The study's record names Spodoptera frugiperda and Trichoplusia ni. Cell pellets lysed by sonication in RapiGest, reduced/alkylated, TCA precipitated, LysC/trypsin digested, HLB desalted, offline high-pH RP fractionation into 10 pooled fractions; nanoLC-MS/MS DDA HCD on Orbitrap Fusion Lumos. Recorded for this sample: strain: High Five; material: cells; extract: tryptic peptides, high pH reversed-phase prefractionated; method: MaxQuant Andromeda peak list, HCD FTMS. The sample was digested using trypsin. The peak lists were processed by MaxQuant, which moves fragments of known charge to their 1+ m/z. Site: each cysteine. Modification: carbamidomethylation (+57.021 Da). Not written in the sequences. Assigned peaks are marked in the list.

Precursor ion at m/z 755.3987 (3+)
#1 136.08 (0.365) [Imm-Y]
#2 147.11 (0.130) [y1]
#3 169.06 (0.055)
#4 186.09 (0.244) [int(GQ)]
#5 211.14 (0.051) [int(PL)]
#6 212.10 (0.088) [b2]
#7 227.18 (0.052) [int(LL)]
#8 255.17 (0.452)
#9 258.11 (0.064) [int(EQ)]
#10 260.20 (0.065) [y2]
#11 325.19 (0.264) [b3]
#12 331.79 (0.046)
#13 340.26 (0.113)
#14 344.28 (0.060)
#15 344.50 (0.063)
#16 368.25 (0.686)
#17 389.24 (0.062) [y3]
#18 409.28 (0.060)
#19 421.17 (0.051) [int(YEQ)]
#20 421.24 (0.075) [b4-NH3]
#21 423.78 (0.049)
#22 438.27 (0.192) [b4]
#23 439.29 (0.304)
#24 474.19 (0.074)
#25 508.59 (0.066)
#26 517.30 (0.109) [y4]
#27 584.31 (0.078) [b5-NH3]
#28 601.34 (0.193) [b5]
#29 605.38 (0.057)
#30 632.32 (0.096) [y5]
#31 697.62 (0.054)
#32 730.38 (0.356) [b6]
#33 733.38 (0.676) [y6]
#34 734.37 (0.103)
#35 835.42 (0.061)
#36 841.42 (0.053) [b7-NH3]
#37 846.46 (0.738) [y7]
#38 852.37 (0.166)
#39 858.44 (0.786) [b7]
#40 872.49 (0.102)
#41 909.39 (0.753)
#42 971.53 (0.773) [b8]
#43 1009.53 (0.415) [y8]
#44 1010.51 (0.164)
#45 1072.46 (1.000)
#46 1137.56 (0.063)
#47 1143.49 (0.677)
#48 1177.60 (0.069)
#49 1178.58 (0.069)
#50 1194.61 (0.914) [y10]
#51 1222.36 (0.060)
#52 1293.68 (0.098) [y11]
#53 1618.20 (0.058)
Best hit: NPLLYEQLVGQYLTDQEIK, probability 99%
Monoisotopic mass: 2263.1736 Da; Mass error: +0.3 ppm; Matched intensity: 56%; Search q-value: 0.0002; Protein's organism: Trichoplusia ni; Measured neutral mass: 2263.174 Da; Residues the ladder does not order: N1-P2, G10-Q11